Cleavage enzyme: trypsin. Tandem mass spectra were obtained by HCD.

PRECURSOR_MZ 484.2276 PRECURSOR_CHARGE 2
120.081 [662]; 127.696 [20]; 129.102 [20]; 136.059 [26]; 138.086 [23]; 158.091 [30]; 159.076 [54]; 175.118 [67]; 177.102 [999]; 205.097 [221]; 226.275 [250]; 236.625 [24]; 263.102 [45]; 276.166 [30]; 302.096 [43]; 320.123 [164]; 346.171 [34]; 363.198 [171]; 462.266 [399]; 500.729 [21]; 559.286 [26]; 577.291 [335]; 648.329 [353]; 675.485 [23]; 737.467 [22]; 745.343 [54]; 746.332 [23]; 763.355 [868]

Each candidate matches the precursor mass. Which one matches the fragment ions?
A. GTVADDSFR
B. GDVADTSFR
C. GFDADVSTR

C fits best.

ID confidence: 99%
Fragment assignments:
120.081: immonium F
158.091: y1-NH3
175.118: y1
177.102: a2
205.097: b2
263.102: int(FD)
276.166: y2
302.096: int(DAD)
320.123: b3
346.171: y3-NH3
363.198: y3
462.266: y4
559.286: y5-H2O
577.291: y5
648.329: y6
745.343: y7-H2O
746.332: y7-NH3
763.355: y7